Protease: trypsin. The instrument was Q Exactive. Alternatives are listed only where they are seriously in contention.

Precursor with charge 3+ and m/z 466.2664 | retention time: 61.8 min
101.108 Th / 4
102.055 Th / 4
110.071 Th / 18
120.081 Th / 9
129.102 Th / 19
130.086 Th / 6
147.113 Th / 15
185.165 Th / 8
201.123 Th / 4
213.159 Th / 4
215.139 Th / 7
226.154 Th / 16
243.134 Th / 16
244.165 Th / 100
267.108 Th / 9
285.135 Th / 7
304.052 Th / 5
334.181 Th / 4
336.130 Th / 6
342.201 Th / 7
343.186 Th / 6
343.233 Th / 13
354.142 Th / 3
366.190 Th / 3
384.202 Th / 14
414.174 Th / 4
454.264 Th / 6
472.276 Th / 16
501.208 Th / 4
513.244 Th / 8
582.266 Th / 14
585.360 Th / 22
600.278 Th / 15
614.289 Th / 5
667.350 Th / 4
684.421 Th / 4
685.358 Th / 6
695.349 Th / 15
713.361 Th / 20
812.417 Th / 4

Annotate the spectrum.
  101.108 immonium K
  102.055 immonium E
  110.071 immonium H
  120.081 immonium F
  129.102 y1-H2O
  130.086 y1-NH3
  147.113 y1
  185.165 internal LV-CO
  201.123 internal SL
  213.159 internal LV
  215.139 internal LE-CO
  226.154 y2-H2O
  243.134 internal LE
  244.165 y2
  267.108 internal HE
  285.135 internal FH
  336.130 internal HES-H2O
  342.201 internal VLE
  343.233 y3
  354.142 internal HES
  366.190 b3-H2O
  384.202 b3
  414.174 internal FHE
  454.264 y4-H2O
  472.276 y4
  501.208 internal FHES
  513.244 b4
  582.266 b5-H2O
  585.360 y5
  600.278 b5
  684.421 y6
  695.349 b6-H2O
  713.361 b6

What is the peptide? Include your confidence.
VFHESLVLEVPK
Est. probability: 99%

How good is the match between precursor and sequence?
The calculated m/z comes out at 466.2660, for an error of +0.8 ppm.